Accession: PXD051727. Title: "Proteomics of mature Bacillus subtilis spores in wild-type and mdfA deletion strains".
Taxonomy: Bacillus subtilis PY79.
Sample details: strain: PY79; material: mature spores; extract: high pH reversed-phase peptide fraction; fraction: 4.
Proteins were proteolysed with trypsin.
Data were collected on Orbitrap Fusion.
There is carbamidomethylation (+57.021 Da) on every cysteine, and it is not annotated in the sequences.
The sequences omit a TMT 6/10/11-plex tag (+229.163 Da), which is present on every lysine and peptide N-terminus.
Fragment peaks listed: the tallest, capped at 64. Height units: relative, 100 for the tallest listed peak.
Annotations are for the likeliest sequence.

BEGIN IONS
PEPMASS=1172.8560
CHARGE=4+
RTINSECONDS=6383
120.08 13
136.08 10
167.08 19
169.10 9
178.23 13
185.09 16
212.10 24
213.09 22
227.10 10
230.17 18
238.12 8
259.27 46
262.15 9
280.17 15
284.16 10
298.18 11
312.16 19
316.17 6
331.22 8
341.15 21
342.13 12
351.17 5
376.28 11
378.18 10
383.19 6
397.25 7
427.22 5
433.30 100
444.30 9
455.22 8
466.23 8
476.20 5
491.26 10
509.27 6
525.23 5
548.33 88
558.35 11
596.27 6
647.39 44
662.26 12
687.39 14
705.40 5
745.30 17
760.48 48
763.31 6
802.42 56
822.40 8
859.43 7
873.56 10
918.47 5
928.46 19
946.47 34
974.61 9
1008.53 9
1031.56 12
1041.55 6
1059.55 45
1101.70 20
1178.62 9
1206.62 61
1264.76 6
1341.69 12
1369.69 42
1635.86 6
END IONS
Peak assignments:
376.28 y(1)+
433.30 y(2)+
548.33 y(3)+
647.39 y(4)+
760.48 y(5)+
873.56 y(6)+
974.61 y(7)+
1635.86 y(13)+
331.22 b(1)+
444.30 b(2)+
558.35 b(3)+
687.39 b(4)+
802.42 b(5)+
859.43 b(6)+
946.47 b(7)+
1059.55 b(8)+
1206.62 b(9)+
1369.69 b(10)+
928.46 b(7)-H2O+
1041.55 b(8)-H2O+
918.47 a(7)+
1031.56 a(8)+
1178.62 a(9)+
1341.69 a(10)+
167.08 internal-PS-H2O
169.10 internal-AP
185.09 internal-PS
212.10 internal-NP
227.10 internal-PE
280.17 internal-PSL-H2O
298.18 internal-PSL
316.17 internal-PAF
341.15 internal-PEN
397.25 internal-PSIV
476.20 internal-PAFC
509.27 internal-PSLPN
525.23 internal-PENPS
596.27 internal-PSAPEN
662.26 internal-PAFCGE
120.08 imm. F
136.08 imm. Y
230.17 tag ion
Assignment: TINEDGSLFYPSAPENPSPSLPNPSIVPAFCGETILVN[Deamidated]GK
Confidence in the match: fairly confident
Formula: C205[13C]8H329N47[15N]2O67S | Backbone bonds with an ion: 18 of 39 | Organism: Bacillus subtilis